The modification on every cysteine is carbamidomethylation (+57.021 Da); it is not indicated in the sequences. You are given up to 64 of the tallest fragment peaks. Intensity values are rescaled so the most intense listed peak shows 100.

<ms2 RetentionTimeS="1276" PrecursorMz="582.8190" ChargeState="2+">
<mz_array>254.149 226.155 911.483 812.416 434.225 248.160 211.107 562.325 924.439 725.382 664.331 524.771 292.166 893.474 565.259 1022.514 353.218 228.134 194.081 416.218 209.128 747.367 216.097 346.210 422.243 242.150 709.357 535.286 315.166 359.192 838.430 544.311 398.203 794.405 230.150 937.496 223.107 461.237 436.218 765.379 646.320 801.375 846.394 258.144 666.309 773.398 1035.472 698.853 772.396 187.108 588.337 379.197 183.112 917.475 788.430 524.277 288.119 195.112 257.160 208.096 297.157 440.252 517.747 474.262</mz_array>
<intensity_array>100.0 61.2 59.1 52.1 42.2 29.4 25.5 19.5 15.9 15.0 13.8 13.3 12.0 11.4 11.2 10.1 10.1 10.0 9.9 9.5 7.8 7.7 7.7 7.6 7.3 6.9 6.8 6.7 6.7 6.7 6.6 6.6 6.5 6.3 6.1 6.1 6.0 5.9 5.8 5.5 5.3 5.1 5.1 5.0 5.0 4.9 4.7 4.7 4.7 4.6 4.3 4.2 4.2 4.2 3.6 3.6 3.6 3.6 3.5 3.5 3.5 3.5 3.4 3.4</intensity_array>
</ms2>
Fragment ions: 254.149: b2, 226.155: a2, 911.483: y8, 812.416: y7, 434.225: y4, 248.160: y2, 562.325: y5, 725.382: y6, 292.166: internal YK, 893.474: y8-H2O, 1022.514: y9-NH3, 353.218: b3, 228.134: internal QV, 416.218: y4-H2O, 422.243: b4-H2O, 315.166: internal QVS, 359.192: y3-H2O, 544.311: y5-H2O, 794.405: y7-H2O, 230.150: y2-H2O, 436.218: internal SYKG, 187.108: internal VS, 379.197: internal SYK, 917.475: b8, 788.430: b7, 288.119: internal GET, 297.157: internal QVS-H2O, 440.252: b4
Sequence: (+26.02)-VQVSYKGETK 90%
Modifications: an acetaldehyde adduct on the N-terminus
Calculated mass: 1163.6186 Da
Share of listed intensity explained: 67%
Backbone bonds with an ion: 7 of 9
Organism: Homo sapiens
Measured neutral mass: 1163.623 Da
Order taken from the database: V1-Q2, T9-K10

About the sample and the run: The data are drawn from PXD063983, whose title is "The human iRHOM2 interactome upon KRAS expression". Taxonomy: Homo sapiens. Conditions of this sample: material: cells (anti-HA immunoprecipitate); genotype: HA-iRhom2 wild type; treatment: GFP control; medium: DMEM high glucose with 10% FBS; extract: anti-HA pull-down, on-bead tryptic digest. enzyme=trypsin. For these measurements the instrument was Q Exactive and fragmentation was done by HCD.